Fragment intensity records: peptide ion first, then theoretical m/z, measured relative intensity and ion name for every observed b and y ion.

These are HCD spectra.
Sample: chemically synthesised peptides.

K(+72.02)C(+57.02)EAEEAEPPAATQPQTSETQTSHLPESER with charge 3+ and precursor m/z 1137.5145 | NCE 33
175.12	8	y1
617.29	71	y5
730.37	14	y6
867.43	9	y7
913.93	18	y16++
1148.05	12	y21++
1196.57	100	y22++
1284.62	8	y11
1413.66	7	y12
1446.15	7	b26++
1500.69	7	y13
1826.85	14	y16

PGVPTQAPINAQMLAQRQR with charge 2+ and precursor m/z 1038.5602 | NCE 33
155.08	12	b2
175.12	100	y1
254.15	17	b3
303.18	7	y2
351.20	20	b4
452.25	10	b5
580.31	13	b6
975.53	7	b10
1305.66	10	b13
1489.78	8	b15

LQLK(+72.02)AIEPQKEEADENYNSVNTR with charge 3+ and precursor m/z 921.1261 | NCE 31
175.12	25	y1
242.15	100	b2
276.17	9	y2
355.23	30	b3
390.21	16	y3
484.23	4	y8++
489.28	9	y4
547.32	2	b9++
555.35	11	b4
576.31	27	y5
626.39	16	b5
675.89	1	b11++
690.35	33	y6
739.47	8	b6
740.41	2	b12++
834.88	5	y14++
853.42	22	y7
868.51	4	b7
947.43	41	y16++
967.46	30	y8
1011.95	11	y17++
1096.50	22	y9
1104.01	25	y19++
1204.07	19	y20++
1211.53	23	y10
1243.61	2	b21++
1260.61	42	y21++
1282.57	11	y11
1350.76	1	b11
1411.61	14	y12
1479.81	1	b12
1540.65	7	y13
1668.75	3	y14
1794.91	1	b15
1796.80	2	y15
1893.86	5	y16

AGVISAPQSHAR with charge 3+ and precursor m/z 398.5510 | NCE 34
129.07	10	b2
175.12	20	y1
228.13	15	b3
246.16	6	y2
348.18	100	y6++
383.21	6	y3
383.70	9	y7++
427.22	3	y8++
470.25	47	y4
598.31	35	y5
695.36	76	y6
766.40	13	y7
853.43	36	y8

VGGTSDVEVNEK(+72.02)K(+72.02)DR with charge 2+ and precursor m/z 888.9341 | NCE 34
157.10	9	b2
175.12	28	y1
214.12	9	b3
290.15	15	y2
315.17	8	b4
490.26	16	y3
517.23	14	b6
616.29	5	b7
690.38	22	y4
745.34	5	b8
819.42	16	y5
933.46	74	y6
1032.53	64	y7
1161.57	100	y8
1260.64	40	y9
1375.67	30	y10
1462.70	30	y11
1620.77	2	y13
1677.79	2	y14

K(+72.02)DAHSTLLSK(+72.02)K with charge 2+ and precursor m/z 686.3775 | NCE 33
147.11	48	y1
316.15	32	b2
347.23	61	y2
387.19	38	b3
413.21	2	b7++
434.26	82	y3
469.75	3	b8++
493.29	34	y8++
513.27	3	b9++
524.25	43	b4
528.81	31	y9++
547.34	31	y4
586.32	16	y10++
611.28	22	b5
660.43	22	y5
712.33	26	b6
761.48	34	y6
825.41	60	b7
848.51	100	y7
938.49	58	b8
985.57	37	y8
1025.53	32	b9
1056.60	22	y9
1171.63	19	y10
1225.64	11	b10

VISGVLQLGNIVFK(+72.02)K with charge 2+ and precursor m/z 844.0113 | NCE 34
147.11	20	y1
213.16	60	b2
300.19	11	b3
347.23	73	y2
357.21	86	b4
456.28	41	b5
494.30	93	y3
569.37	13	b6
593.37	52	y4
616.37	3	y10++
697.42	12	b7
706.45	16	y5
810.51	5	b8
820.49	17	y6
877.51	100	y7
981.57	4	b10
990.60	79	y8
1094.66	3	b11
1118.66	38	y9
1231.74	73	y10
1330.81	4	y11
1387.83	9	y12
1474.86	36	y13

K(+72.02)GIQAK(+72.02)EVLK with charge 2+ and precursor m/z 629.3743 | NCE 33
147.11	30	y1
258.14	98	b2
260.20	31	y2
359.27	18	y3
371.23	100	b3
385.72	5	b6++
444.26	1	y7++
450.25	2	b7++
488.31	22	y4
499.29	11	b4
500.81	2	y8++
570.32	15	b5
688.42	38	y5
759.46	79	y6
770.44	6	b6
887.52	77	y7
899.48	11	b7
998.55	5	b8
1000.60	38	y8
1057.63	86	y9
1111.64	2	b9

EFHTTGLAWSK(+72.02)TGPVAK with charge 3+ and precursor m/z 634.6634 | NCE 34
147.11	17	y1
159.11	1	y3++
218.15	38	y2
277.12	2	b2
286.67	1	y6++
317.22	2	y3
386.73	8	y7++
414.18	23	b3
414.27	32	y4
429.21	1	b8++
430.25	5	y8++
471.29	62	y5
515.22	12	b4
522.25	1	b9++
523.29	4	y9++
565.77	1	b10++
572.34	100	y6
616.27	7	b5
673.29	27	b6
772.46	48	y7
786.38	47	b7
793.39	2	b14++
857.42	74	b8
859.49	100	y8
1043.49	9	b9
1045.57	19	y9
1116.60	5	y10
1130.53	7	b10
1488.71	1	b13

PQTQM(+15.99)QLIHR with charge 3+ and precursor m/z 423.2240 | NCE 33
156.59	5	y2++
175.12	81	y1
213.13	3	y3++
226.12	31	b2
312.18	65	y2
327.17	14	b3
407.22	2	y6++
425.26	100	y3
455.22	36	b4
538.35	52	y4
602.26	9	b5
666.40	23	y5
730.32	8	b6
813.44	6	y6